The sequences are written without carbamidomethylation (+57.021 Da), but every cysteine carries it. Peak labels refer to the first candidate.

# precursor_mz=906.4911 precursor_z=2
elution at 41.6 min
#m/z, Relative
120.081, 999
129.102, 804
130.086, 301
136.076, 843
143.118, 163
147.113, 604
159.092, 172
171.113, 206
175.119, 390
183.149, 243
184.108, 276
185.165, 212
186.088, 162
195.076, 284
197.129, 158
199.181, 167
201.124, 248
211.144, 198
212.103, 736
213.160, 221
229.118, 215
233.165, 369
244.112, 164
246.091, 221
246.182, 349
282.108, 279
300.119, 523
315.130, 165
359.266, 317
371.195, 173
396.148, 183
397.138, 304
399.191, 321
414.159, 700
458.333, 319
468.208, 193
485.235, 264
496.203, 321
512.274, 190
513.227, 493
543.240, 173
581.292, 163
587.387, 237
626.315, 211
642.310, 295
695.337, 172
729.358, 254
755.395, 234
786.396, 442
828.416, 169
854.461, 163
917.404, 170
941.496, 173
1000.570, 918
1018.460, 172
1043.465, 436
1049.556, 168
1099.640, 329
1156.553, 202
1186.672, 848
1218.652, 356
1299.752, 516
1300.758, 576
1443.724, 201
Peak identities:
y1: 147.113
y2: 246.182
y3: 359.266
y4: 458.333
y9: 1000.570
y10: 1099.640
y11: 1186.672
y12: 1299.752
b2: 212.103
b4: 414.159
b5: 513.227
b6: 626.315
y1-18: 129.102
y1-17: 130.086
b2-17: 195.076
b3-17: 282.108
b4-18: 396.148
b4-17: 397.138
b5-17: 496.203
b7-18: 695.337
a2: 184.108
a5: 485.235
internal VL-28: 185.165
internal GQ: 186.088
internal LS: 201.124
internal VL: 213.160
internal EV: 229.118
internal PSD: 300.119
internal GQE: 315.130
internal PSDV: 399.191
internal PSDVL: 512.274
y12 isotope: 1300.758
Sequence: NPSDVLSVGQEVEVLVK
Confidence in the match: 99%
Modifications: none
Elemental formula: C79H134N20O28
Calculated mass: 1810.9676 Da
Error: +0.0 ppm
Matched intensity: 59%
Bonds covered: 10 of 16
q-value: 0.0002
Neutral mass: 1810.968 Da

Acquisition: Protein cleavage by trypsin. The peptide ions were fragmented by HCD; the mass spectrometer was Q Exactive HF.